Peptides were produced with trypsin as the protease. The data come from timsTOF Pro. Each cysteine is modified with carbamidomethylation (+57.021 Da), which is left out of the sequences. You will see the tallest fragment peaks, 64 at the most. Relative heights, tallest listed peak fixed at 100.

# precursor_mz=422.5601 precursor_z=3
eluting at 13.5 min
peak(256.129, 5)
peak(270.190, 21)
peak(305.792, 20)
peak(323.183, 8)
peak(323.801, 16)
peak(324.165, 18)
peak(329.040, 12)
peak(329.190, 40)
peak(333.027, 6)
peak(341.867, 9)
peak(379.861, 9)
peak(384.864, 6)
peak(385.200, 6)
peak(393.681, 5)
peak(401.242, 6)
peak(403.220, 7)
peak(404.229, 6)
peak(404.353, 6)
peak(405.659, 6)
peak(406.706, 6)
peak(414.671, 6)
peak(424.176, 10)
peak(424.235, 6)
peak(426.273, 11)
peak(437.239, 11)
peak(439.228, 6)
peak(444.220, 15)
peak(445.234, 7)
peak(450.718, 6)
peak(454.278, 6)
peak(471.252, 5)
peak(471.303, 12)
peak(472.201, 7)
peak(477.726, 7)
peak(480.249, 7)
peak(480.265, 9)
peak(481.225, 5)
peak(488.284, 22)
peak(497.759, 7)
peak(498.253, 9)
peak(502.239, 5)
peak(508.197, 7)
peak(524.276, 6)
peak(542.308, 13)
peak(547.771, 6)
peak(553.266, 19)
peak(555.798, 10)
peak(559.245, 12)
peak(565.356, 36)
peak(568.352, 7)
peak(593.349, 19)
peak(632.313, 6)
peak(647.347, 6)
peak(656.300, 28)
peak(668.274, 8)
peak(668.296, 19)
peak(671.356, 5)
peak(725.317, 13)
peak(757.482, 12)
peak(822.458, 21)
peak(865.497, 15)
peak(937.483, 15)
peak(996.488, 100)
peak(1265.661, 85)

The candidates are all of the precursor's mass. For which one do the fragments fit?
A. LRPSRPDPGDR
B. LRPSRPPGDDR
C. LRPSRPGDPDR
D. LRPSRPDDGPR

Answer: D
Totals of matched b and y ions: 8 for A, 6 for B, 6 for C and 11 for D.

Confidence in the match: 99%
Fragment ions: {"270.190": "b2", "329.190": "y3", "384.864": "y10+++", "385.200": "y10+++ isotope", "403.220": "b7-NH3++", "406.706": "y7++", "444.220": "y4", "454.278": "b4", "497.759": "b9++", "559.245": "y5", "593.349": "b5-NH3", "656.300": "y6", "668.296": "internal-PSRPDD", "822.458": "b7", "937.483": "b8", "996.488": "y9"}